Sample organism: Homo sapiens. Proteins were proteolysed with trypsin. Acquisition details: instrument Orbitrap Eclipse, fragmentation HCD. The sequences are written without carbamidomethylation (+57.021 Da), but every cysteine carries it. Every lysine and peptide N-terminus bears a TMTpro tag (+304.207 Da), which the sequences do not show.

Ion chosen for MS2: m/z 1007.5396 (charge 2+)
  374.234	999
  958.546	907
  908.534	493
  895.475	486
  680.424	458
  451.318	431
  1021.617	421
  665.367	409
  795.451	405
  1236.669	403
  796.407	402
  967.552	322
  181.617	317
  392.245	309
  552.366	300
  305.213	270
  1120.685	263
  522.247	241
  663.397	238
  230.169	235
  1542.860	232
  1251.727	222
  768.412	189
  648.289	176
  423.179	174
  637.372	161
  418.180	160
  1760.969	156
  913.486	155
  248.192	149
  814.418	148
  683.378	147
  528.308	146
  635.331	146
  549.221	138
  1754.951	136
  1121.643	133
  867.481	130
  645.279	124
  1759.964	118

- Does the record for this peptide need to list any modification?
  Yes, it is modified: phosphorylation on S1.

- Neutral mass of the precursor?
  First m/z − 1.00728, then × 2: 2013.065 Da.

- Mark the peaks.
  whole tag: 305.213
int PGHM: 423.179
y1: 451.318
int PGHMV: 522.247
b3-H3PO4: 528.308
y2: 552.366
int PGHMVI: 635.331
y3-NH3: 663.397
b4-H3PO4: 665.367
y3: 680.424
y4: 795.451
b5-H3PO4: 796.407
b6-H3PO4: 895.475
y5: 908.534
precursor-H3PO4 2+: 958.546
y6: 1021.617
y7: 1120.685
b8-H3PO4: 1121.643
b9-H3PO4: 1236.669
y8: 1251.727
y11: 1542.860

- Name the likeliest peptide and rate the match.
  S[Phospho]PGHMVILDQTK (prob. 99%)